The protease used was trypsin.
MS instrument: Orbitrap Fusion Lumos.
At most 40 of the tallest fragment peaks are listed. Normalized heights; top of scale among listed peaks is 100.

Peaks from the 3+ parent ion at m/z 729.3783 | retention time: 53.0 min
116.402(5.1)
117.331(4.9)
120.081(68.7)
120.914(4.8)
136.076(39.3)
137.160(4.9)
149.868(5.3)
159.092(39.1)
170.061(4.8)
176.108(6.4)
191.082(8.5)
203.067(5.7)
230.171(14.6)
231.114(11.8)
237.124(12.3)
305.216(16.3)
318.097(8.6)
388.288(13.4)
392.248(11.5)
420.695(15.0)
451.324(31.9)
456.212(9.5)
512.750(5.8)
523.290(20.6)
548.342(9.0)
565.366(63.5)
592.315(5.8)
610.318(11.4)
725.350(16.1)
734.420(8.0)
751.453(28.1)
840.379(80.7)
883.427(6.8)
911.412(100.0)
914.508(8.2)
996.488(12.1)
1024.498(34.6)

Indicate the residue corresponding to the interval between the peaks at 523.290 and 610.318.
The residue matching the gap of 87.028 is serine (S), residue mass 87.032.

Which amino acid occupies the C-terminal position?
K, lysine.

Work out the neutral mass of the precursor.
2185.113 Da, obtained as 3 × (m/z − 1.00728).

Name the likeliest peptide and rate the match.
- [TMTpro]-SMSDDALFTYWNK[TMTpro] - 99%

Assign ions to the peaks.
  451.32 y1 +K[TMTpro]
  565.37 y2 +N
  751.45 y3 +W
  914.51 y4 +Y
  392.25 b1 +[TMTpro]-S
  523.29 b2 +M
  610.32 b3 +S
  725.35 b4 +D
  840.38 b5 +D
  911.41 b6 +A
  1024.50 b7 +L
  548.34 y2-NH3
  734.42 y3-NH3
  592.32 b3-H2O
  203.07 SD internal
  318.10 SDD internal
  120.08 F immonium
  136.08 Y immonium
  159.09 W immonium
  305.22 intact tag

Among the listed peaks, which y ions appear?
y1, y2, y3 and y4.

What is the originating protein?
Dedicator of cytokinesis protein 9 (Dock9, Q8BIK4), residues 1322 to 1334.